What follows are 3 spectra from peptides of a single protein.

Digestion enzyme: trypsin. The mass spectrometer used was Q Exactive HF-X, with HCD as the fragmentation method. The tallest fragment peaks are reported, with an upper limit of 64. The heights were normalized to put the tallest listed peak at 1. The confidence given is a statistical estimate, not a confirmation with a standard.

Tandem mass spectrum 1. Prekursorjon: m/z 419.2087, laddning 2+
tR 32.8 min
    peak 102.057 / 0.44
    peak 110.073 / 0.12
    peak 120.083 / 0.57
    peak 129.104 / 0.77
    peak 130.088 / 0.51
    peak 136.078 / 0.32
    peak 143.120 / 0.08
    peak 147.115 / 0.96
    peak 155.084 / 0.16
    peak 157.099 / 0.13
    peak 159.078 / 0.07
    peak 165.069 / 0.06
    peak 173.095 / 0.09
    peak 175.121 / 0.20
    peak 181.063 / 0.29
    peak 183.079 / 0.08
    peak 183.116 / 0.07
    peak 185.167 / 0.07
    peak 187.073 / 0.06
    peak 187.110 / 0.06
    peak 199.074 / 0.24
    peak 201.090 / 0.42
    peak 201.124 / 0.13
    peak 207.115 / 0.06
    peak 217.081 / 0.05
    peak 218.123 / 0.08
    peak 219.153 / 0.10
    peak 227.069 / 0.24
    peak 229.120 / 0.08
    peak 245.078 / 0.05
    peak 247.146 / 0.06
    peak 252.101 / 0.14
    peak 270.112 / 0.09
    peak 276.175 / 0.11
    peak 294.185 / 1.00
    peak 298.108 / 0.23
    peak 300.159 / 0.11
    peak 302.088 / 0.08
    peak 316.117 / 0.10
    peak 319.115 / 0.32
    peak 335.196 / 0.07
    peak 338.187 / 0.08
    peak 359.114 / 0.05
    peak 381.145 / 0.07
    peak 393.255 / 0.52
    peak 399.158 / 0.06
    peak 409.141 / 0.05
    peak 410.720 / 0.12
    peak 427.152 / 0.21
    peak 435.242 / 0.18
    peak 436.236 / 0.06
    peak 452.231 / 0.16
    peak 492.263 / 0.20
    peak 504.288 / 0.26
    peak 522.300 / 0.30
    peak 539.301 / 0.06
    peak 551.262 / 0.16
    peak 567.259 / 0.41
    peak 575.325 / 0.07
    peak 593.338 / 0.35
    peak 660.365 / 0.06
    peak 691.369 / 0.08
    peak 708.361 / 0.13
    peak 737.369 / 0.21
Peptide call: EDAEVFK (99%)
Marked peaks: 147.115 [y1], 294.185 [y2], 393.255 [y3], 522.300 [y4], 593.338 [y5], 708.361 [y6], 245.078 [b2], 316.117 [b3], 129.104 [y1-H2O], 130.088 [y1-NH3], 276.175 [y2-H2O], 504.288 [y4-H2O], 575.325 [y5-H2O], 227.069 [b2-H2O], 298.108 [b3-H2O], 427.152 [b4-H2O], 102.057 [a1], 159.078 [int. DA-CO], 173.095 [int. AE-CO], 183.079 [int. AE-H2O], 187.073 [int. DA], 201.090 [int. AE], 201.124 [int. EV-CO], 219.153 [int. VF-CO], 229.120 [int. EV], 247.146 [int. VF], 300.159 [int. AEV], 120.083 [Imm-F]

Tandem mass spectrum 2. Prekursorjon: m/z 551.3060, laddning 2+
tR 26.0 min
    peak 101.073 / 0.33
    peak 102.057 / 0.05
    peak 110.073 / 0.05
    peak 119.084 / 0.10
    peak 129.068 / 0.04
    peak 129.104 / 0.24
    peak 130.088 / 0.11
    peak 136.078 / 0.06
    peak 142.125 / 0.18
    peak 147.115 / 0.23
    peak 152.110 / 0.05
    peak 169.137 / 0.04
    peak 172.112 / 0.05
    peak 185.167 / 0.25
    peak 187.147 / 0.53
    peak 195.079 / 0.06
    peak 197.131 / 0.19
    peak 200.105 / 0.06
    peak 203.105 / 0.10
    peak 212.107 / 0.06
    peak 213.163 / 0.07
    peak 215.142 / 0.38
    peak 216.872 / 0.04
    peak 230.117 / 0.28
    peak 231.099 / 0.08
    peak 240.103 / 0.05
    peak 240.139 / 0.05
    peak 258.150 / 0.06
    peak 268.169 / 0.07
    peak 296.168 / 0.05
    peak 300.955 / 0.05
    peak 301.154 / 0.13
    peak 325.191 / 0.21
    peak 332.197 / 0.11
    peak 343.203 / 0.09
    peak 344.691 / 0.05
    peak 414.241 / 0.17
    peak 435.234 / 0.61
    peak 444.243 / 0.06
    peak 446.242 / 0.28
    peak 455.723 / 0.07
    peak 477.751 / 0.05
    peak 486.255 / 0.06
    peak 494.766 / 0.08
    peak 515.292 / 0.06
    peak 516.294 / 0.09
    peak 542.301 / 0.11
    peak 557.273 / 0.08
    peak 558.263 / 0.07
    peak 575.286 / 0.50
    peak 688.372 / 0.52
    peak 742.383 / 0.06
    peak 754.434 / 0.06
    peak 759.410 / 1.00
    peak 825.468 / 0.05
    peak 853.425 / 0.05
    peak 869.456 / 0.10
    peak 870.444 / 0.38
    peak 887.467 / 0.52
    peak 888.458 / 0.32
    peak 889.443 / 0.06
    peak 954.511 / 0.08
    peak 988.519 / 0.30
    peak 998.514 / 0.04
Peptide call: ITQAIENGQK (99%)
Marked peaks: 147.115 [y1], 332.197 [y3], 446.242 [y4], 575.286 [y5], 688.372 [y6], 344.691 [y6^2+], 759.410 [y7], 887.467 [y8], 444.243 [y8^2+], 988.519 [y9], 494.766 [y9^2+], 215.142 [b2], 343.203 [b3], 414.241 [b4], 129.104 [y1-H2O], 130.088 [y1-NH3], 258.150 [y2-NH3], 557.273 [y5-H2O], 558.263 [y5-NH3], 742.383 [y7-NH3], 869.456 [y8-H2O], 870.444 [y8-NH3], 435.234 [y8-H2O^2+], 486.255 [y9-NH3^2+], 197.131 [b2-H2O], 325.191 [b3-H2O], 187.147 [a2], 542.301 [precursor-H2O^2+], 172.112 [int. QA-CO], 200.105 [int. QA], 212.107 [int. TQ-H2O], 230.117 [int. TQ], 301.154 [int. TQA], 101.073 [Imm-Q], 102.057 [Imm-E]

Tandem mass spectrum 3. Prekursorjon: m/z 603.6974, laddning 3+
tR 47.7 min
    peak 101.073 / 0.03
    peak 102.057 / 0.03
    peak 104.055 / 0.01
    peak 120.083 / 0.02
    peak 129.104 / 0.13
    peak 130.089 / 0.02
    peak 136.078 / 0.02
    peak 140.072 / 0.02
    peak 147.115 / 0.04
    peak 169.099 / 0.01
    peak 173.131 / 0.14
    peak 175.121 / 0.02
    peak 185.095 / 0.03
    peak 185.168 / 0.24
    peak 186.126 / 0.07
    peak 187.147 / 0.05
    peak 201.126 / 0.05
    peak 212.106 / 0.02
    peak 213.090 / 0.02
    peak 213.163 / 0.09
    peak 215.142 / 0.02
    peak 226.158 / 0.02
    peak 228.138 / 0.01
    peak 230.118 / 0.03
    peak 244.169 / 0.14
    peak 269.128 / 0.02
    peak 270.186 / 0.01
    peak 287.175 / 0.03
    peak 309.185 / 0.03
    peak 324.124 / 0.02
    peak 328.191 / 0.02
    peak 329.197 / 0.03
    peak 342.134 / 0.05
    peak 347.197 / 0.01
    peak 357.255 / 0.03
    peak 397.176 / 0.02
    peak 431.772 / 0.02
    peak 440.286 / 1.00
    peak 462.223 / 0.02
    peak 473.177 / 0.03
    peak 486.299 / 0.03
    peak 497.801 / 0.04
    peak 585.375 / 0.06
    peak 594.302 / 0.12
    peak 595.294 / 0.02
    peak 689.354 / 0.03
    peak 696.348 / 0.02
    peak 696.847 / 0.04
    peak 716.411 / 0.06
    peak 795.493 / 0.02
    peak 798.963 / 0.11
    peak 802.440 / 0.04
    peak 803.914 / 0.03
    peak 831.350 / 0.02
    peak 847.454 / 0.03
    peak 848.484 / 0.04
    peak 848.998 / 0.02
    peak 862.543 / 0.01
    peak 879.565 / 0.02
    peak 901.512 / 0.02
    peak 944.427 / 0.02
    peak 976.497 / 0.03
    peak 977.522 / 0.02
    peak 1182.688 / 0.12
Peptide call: IVGATGKPALVLNIDAEK (99%)
Marked peaks: 147.115 [y1], 347.197 [y3], 462.223 [y4], 689.354 [y6], 802.440 [y7], 901.512 [y8], 1182.688 [y11], 798.963 [y16^2+], 213.163 [b2], 270.186 [b3], 129.104 [y1-H2O], 130.089 [y1-NH3], 185.168 [a2], 212.106 [int. GAT-H2O], 228.138 [int. VGA], 230.118 [int. GAT], 287.175 [int. TGK], 102.057 [Imm-E]

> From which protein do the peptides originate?
Single-stranded-DNA-specific exonuclease RecJ (recJ, A0A7Z8CYG0, Carnobacterium divergens).

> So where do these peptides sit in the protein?
ITQAIENGQK (75-84), IVGATGKPALVLNIDAEK (367-384), EDAEVFK (617-623).

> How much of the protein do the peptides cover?
Together they cover 35 out of 777 residues (5%).